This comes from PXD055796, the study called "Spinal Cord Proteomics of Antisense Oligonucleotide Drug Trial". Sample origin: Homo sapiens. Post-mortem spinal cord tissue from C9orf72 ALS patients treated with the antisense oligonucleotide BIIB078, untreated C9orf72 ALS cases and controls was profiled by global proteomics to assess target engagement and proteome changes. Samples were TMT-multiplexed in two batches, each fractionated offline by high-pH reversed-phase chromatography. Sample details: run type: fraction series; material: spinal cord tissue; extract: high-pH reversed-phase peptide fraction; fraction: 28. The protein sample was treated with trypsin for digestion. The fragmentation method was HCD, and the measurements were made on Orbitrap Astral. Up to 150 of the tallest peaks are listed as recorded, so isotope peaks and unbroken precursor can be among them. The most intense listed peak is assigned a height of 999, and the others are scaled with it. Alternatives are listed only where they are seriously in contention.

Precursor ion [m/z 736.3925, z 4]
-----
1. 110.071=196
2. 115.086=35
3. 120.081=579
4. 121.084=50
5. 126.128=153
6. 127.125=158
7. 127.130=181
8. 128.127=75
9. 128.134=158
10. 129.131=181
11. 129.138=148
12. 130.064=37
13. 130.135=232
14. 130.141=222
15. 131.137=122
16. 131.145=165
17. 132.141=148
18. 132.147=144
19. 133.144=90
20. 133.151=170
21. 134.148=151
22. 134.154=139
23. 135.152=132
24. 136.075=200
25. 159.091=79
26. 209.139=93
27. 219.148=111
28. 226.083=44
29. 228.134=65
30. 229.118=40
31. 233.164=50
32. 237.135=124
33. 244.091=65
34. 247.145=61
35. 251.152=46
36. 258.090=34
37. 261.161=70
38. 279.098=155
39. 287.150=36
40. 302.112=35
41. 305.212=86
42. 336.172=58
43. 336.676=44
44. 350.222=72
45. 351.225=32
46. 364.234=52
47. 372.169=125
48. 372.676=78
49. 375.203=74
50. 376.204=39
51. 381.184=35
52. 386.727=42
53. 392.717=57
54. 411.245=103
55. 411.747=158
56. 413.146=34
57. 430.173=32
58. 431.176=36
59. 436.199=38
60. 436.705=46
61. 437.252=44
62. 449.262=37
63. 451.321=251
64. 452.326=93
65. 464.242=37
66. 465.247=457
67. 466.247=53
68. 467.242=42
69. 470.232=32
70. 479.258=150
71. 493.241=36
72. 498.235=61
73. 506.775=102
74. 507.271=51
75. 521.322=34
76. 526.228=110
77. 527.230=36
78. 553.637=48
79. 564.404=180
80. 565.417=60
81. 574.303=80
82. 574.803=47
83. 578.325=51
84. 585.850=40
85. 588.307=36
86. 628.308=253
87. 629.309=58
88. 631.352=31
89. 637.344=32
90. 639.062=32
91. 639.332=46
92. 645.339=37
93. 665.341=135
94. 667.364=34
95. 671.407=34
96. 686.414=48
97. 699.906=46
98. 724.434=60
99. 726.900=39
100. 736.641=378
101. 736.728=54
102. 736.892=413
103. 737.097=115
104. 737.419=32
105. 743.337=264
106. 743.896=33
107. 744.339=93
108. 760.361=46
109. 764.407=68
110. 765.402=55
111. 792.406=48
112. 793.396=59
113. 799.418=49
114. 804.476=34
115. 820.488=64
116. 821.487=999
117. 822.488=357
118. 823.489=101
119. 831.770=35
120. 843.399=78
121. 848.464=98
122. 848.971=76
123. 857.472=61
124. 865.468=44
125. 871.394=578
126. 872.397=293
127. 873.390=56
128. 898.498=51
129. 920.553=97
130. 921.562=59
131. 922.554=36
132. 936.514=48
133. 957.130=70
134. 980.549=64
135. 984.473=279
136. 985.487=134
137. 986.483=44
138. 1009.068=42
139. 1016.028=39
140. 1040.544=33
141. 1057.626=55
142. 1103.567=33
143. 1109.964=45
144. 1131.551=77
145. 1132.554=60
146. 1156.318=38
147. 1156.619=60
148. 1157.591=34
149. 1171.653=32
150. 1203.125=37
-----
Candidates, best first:
#1 [+304.2071]-C[+57.0215]YDQLFVQWDLLHVPC[+57.0215]LK[+304.2071] - 99%
Elemental formula: C124[13C]14H210N28[15N]4O34S2 | Calculated mass: 2941.5480 Da | Error: -2.4 ppm | Matched intensity: 68% | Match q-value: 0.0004 | Source protein: Mannose-P-dolichol utilization defect 1 protein (MPDU1, O75352) | Taxon: Homo sapiens | Neutral mass: 2941.541 Da | Residues whose order the peaks leave open: V7-W9, D10-L11
Peak identities: 451.321 [y1], 564.404 [y2], 724.434 [y3], 821.487 [y4], 411.245 [y4++], 920.553 [y5], 1057.626 [y6], 585.850 [y7++], 699.906 [y9++], 465.247 [b1], 628.308 [b2], 743.337 [b3], 871.394 [b4], 984.473 [b5], 1131.551 [b6], 804.476 [y4-NH3], 848.464 [y11-NH3++], 437.252 [a1], 843.399 [a4], 209.139 [int(HV-CO)], 219.148 [int(FV-CO)], 228.134 [int(VQ)], 229.118 [int(DL)], 233.164 [int(LF-CO)], 237.135 [int(HV)], 244.091 [int(DQ)], 247.145 [int(FV)], 251.152 [int(LH)], 258.090 [int(PC[+57.0215])], 261.161 [int(LF)], 279.098 [int(YD)], 302.112 [int(WD)], 364.234 [int(LLH)], 375.203 [int(FVQ)], 430.173 [int(QWD)], 479.258 [int(DLLH)], 110.071 [Imm-H], 120.081 [Imm-F], 136.075 [Imm-Y], 159.091 [Imm-W], 305.212 [cleaved tag], 126.128 [reporter ion], 127.125 [reporter ion], 127.130 [reporter ion], 128.127 [reporter ion], 128.134 [reporter ion], 129.131 [reporter ion], 129.138 [reporter ion], 130.135 [reporter ion], 130.141 [reporter ion], 131.137 [reporter ion], 131.145 [reporter ion], 132.141 [reporter ion], 132.147 [reporter ion], 133.144 [reporter ion], 133.151 [reporter ion], 134.148 [reporter ion], 134.154 [reporter ion], 135.152 [reporter ion], 121.084 [Imm-F isotope], 376.204 [int(FVQ) isotope], 452.326 [y1 isotope], 466.247 [b1 isotope], 629.309 [b2 isotope], 744.339 [b3 isotope], 822.488 [y4 isotope], 823.489 [y4 2nd isotope], 848.971 [y11-NH3++ isotope], 872.397 [b4 isotope], 921.562 [y5 isotope], 1132.554 [b6 isotope]